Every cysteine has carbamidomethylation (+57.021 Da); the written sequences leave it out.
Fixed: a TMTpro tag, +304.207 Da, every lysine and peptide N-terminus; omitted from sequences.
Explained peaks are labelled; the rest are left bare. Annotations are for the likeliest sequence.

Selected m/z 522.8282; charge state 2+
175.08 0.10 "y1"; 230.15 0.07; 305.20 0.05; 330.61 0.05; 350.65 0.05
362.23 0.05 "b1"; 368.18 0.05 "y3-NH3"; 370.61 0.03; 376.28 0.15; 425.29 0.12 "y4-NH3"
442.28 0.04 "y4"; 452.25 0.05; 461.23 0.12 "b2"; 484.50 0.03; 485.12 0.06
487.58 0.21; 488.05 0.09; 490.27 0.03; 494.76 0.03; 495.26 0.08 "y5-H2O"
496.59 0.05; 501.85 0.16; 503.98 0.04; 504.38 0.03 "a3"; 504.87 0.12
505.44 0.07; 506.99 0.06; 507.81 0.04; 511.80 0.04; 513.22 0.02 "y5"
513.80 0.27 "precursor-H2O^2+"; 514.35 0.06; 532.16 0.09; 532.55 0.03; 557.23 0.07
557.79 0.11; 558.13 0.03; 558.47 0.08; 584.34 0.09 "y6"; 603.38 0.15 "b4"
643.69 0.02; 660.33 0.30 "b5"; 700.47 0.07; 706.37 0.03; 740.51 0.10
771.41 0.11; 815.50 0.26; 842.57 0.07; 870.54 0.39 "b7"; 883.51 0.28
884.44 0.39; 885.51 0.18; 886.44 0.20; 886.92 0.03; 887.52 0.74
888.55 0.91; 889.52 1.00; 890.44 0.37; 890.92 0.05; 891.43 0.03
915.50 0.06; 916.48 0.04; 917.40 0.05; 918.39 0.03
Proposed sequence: GVAAGPIR
How sure: 99%
Molecular formula: C40[13C]7H82N12[15N]2O12
Bonds covered: 6 of 7
From protein: Putative isobutyryl-CoA mutase, chain B (KY5_4891, A0A291QDY2)
Neutral mass: 1043.642 Da
Order taken from the database: P6-I7

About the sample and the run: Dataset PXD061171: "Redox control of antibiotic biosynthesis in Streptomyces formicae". Derived from Streptomyces formicae. Sample conditions: material: whole-cell biomass; medium: SFM agar; time: 5 days growth. Proteins were proteolysed with trypsin. Data were collected with CID fragmentation on Orbitrap Eclipse. Fragments were measured at unit resolution, so match them within 0.5 m/z.